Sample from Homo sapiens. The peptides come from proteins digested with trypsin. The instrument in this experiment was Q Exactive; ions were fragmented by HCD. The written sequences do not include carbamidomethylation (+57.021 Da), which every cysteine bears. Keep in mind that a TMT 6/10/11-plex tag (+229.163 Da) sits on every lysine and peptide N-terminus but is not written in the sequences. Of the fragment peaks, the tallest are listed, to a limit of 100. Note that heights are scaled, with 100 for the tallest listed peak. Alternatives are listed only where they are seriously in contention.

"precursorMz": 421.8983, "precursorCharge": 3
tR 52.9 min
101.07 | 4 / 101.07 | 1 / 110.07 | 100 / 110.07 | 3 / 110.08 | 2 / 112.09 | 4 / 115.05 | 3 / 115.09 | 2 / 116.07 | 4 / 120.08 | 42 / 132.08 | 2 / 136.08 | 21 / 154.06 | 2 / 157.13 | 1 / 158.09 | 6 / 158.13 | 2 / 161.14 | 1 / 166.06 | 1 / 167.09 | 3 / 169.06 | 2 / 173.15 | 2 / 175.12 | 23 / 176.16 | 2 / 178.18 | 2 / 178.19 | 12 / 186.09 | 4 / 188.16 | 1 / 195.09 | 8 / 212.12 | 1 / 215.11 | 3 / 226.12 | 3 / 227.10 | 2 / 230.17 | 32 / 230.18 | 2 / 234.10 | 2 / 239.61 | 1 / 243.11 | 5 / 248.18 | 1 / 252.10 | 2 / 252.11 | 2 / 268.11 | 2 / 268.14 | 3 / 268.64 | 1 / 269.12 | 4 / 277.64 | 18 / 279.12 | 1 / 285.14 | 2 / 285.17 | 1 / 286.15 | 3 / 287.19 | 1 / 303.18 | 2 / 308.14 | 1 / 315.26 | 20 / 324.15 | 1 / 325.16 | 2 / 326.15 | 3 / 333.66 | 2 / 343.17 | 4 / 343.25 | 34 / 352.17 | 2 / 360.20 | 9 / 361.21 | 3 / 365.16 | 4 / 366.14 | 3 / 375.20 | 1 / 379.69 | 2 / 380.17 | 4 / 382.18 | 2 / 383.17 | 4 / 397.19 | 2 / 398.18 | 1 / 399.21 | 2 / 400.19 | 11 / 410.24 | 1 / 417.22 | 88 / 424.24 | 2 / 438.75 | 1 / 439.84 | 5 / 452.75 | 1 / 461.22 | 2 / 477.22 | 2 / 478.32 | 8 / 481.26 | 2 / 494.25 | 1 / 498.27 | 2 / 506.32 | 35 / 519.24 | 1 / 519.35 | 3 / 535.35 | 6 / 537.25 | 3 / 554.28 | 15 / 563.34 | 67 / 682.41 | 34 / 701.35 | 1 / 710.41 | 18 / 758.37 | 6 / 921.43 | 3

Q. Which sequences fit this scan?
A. {"LYGFHGGQR": "almost certain"}

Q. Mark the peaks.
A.
| m/z | ion |
|---|---|
| 175.12 | y_1 |
| 303.18 | y_2 |
| 360.20 | y_3 |
| 417.22 | y_4 |
| 554.28 | y_5 |
| 277.64 | y_5^2+ |
| 701.35 | y_6 |
| 758.37 | y_7 |
| 379.69 | y_7^2+ |
| 921.43 | y_8 |
| 461.22 | y_8^2+ |
| 343.25 | b_1 |
| 506.32 | b_2 |
| 563.34 | b_3 |
| 710.41 | b_4 |
| 424.24 | b_5^2+ |
| 452.75 | b_6^2+ |
| 481.26 | b_7^2+ |
| 158.09 | y_1-NH3 |
| 285.17 | y_2-H2O |
| 286.15 | y_2-NH3 |
| 343.17 | y_3-NH3 |
| 399.21 | y_4-H2O |
| 400.19 | y_4-NH3 |
| 537.25 | y_5-NH3 |
| 315.26 | a_1 |
| 478.32 | a_2 |
| 535.35 | a_3 |
| 682.41 | a_4 |
| 115.05 | int GG |
| 167.09 | int HG-CO |
| 186.09 | int GQ |
| 195.09 | int HG |
| 243.11 | int GGQ |
| 252.11 | int HGG |
| 285.14 | int FH |
| 380.17 | int HGGQ |
| 101.07 | immonium Q |
| 110.07 | immonium H |
| 112.09 | immonium R-NH3 |
| 120.08 | immonium F |
| 136.08 | immonium Y |
| 230.17 | cleaved tag |